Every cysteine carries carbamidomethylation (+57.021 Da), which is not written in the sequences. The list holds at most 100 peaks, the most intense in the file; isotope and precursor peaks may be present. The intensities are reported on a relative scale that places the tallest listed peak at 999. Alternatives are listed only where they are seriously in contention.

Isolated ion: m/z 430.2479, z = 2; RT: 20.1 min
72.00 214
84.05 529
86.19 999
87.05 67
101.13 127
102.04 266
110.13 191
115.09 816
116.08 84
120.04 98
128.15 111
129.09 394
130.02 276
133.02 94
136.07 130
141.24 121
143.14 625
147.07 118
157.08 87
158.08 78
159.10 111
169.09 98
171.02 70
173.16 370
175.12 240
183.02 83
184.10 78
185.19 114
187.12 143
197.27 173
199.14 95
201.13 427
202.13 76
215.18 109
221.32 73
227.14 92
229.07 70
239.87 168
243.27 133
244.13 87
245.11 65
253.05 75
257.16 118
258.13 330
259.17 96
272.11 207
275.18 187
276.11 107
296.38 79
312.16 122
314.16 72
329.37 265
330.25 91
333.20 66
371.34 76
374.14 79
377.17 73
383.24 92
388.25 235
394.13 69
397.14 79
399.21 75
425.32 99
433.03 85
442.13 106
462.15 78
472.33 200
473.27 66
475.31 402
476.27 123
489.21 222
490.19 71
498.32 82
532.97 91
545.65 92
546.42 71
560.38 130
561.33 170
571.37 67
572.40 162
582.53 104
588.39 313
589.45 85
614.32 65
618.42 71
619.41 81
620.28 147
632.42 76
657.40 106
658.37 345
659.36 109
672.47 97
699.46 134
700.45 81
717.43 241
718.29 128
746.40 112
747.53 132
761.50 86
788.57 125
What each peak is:
y1	147.07
y2	275.18
y3	388.25
y4	475.31
y5	588.39
y6	717.43
y7	788.57
b2	143.14
b3	272.11
b5	472.33
y1-H2O	129.09
y2-H2O	257.16
y2-NH3	258.13
y3-NH3	371.34
y5-NH3	571.37
y6-H2O	699.46
a2	115.09
imm. L/I	86.19
b5 iso1	473.27
y4 iso1	476.27
y5 iso1	589.45
y6 iso1	718.29
Top candidate: AAELSLQK, probability 99%
Chemical formula: C37H66N10O13
Backbone bonds with an ion: 7 of 7
From protein: Clu domain-containing protein (TGME49_240380, S8F7I2)
Location: 4901-4908

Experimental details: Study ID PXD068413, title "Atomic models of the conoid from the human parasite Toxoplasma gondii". organism=Toxoplasma gondii. The protein sample was treated with trypsin for digestion. Instrument = Orbitrap Eclipse. Fragment masses are of low resolution, good to about 0.5 m/z.